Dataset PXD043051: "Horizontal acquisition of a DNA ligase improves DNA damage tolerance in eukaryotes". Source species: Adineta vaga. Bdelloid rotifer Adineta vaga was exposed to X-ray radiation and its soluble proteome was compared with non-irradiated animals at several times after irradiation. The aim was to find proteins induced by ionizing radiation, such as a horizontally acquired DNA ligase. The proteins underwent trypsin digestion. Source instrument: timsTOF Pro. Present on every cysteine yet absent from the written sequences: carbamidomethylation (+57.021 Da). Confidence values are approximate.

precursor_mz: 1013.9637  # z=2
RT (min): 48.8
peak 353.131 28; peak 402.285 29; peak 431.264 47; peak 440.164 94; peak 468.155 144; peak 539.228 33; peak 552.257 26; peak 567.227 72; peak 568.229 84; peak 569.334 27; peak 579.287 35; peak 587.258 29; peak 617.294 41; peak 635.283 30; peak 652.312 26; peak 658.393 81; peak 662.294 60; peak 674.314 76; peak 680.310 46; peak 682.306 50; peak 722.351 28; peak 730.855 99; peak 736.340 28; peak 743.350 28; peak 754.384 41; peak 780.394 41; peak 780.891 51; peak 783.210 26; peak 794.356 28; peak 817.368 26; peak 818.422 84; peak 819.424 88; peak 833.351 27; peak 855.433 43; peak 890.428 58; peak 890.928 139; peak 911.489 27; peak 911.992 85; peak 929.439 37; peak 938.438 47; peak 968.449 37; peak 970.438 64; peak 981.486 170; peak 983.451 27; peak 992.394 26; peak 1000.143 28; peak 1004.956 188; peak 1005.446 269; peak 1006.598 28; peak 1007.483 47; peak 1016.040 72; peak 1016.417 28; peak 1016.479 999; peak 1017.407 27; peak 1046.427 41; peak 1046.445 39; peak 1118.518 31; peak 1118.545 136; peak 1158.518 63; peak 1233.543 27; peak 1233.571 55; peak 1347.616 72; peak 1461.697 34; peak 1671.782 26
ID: SCGYVLNDHYCEQIIR [0.99]
Formula: C86H131N25O28S2
Monoisotopic mass: 2025.9037 Da
Share of listed intensity explained: 46%
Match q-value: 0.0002
Measured neutral mass: 2025.913 Da
Order not shown by the fragments: G3-Y4, E12-R16
Fragment annotation:
  440.164 a4
  468.155 b4
  539.228 a5
  567.227 b5
  617.294 y9(2+)
  652.312 a6
  658.393 y5
  662.294 b6-H2O
  674.314 y10(2+)
  680.310 b6
  722.351 y11-NH3(2+)
  730.855 y11(2+)
  780.394 y12(2+)
  780.891 y12(2+) M+1
  794.356 b7
  818.422 y6
  819.424 y6 M+1
  890.428 y14(2+)
  970.438 y15(2+)
  981.486 y7
  1004.956 parent-H2O(2+)
  1005.446 parent-NH3(2+)
  1046.445 b9
  1118.545 y8
  1233.571 y9
  1347.616 y10